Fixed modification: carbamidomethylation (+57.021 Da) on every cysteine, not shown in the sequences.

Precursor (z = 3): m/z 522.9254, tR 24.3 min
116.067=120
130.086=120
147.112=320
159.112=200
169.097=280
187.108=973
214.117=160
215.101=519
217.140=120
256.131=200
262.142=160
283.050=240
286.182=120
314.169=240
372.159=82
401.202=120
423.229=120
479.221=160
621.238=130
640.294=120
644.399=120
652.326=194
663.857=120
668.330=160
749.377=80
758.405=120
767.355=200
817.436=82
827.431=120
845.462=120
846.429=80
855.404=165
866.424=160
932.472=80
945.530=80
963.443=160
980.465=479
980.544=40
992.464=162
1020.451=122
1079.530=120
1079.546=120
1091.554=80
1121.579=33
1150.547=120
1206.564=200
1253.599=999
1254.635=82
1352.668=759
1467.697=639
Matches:
* VDVSSVNVDKFDDK (high, 99%)
Chemical formula: C67H107N17O26
Theoretical neutral mass: 1565.7573 Da
Mass error: -1.9 ppm
Explained intensity: 62%
Cleavages seen: 11 of 13
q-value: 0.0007
Protein's organism: Cicer arietinum
Neutral mass: 1565.754 Da
Annotated peaks:
116.067=120 "unknown"
130.086=120 "y1-NH3"
147.112=320 "y1"
159.112=200 "unknown"
169.097=280 "unknown"
187.108=973 "a2"
214.117=160 "internal-VN"
215.101=519 "b2"
217.140=120 "unknown"
256.131=200 "unknown"
262.142=160 "y2"
283.050=240 "unknown"
286.182=120 "unknown"
314.169=240 "b3"
372.159=82 "unknown"
401.202=120 "b4"
423.229=120 "unknown"
479.221=160 "unknown"
621.238=130 "unknown"
640.294=120 "unknown"
644.399=120 "unknown"
652.326=194 "y5"
663.857=120 "unknown"
668.330=160 "y12-NH3++"
749.377=80 "unknown"
758.405=120 "unknown"
767.355=200 "y6"
817.436=82 "unknown"
827.431=120 "unknown"
845.462=120 "unknown"
846.429=80 "unknown"
855.404=165 "unknown"
866.424=160 "y7"
932.472=80 "unknown"
945.530=80 "unknown"
963.443=160 "y8-NH3"
980.465=479 "y8"
980.544=40 "unknown"
992.464=162 "unknown"
1020.451=122 "unknown"
1079.530=120 "y9"
1079.546=120 "unknown"
1091.554=80 "unknown"
1121.579=33 "unknown"
1150.547=120 "unknown"
1206.564=200 "unknown"
1253.599=999 "y11"
1254.635=82 "unknown"
1352.668=759 "y12"
1467.697=639 "y13"

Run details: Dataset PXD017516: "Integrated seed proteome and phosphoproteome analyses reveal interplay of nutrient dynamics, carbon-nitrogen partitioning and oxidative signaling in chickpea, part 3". The sample comes from Cicer arietinum. The digestion used trypsin. Tandem mass spectra were obtained on TripleTOF 6600.